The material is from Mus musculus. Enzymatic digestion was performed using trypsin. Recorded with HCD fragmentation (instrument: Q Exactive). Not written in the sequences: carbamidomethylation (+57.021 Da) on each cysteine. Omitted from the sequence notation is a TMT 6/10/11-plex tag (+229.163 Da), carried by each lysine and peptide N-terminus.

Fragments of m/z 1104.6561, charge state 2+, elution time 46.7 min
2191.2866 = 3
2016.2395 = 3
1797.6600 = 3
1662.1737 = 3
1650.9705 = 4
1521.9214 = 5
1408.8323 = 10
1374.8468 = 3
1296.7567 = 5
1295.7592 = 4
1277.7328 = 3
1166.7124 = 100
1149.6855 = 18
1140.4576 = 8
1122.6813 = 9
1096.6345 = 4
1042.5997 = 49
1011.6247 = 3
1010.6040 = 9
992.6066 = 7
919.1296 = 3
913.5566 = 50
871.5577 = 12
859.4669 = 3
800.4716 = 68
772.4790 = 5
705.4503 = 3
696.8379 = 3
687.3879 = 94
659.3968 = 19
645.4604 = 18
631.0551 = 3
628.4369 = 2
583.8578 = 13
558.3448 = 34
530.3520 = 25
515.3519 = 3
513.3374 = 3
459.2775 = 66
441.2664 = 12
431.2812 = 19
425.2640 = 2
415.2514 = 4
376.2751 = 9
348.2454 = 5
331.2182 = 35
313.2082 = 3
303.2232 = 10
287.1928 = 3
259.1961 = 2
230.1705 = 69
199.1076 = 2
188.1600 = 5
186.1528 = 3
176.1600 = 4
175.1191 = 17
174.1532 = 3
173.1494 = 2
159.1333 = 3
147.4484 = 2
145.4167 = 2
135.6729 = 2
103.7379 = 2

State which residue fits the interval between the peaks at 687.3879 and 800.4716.
The spacing comes out at 113.0837. That corresponds to leucine or isoleucine (L/I), residue mass 113.0841.

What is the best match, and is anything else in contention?
- TQVELLEPPTPELKR	99%

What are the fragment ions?
| m/z | ion |
|---|---|
| 175.1191 | y(1) |
| 199.1076 | int(PT) |
| 230.1705 | intact tag |
| 303.2232 | a(1) |
| 331.2182 | b(1) |
| 431.2812 | a(2) |
| 441.2664 | b(2)-H2O |
| 459.2775 | b(2) |
| 515.3519 | y(2)-NH3 |
| 530.3520 | a(3) |
| 558.3448 | b(3) |
| 583.8578 | y(8) 2+ |
| 628.4369 | y(3)-NH3 |
| 645.4604 | y(3) |
| 659.3968 | a(4) |
| 687.3879 | b(4) |
| 772.4790 | a(5) |
| 800.4716 | b(5) |
| 871.5577 | y(5) |
| 913.5566 | b(6) |
| 1042.5997 | b(7) |
| 1149.6855 | y(8)-NH3 |
| 1166.7124 | y(8) |
| 1277.7328 | y(9)-H2O |
| 1295.7592 | y(9) |
| 1296.7567 | y(9) iso1 |
| 1408.8323 | y(10) |
| 1521.9214 | y(11) |
| 1650.9705 | y(12) |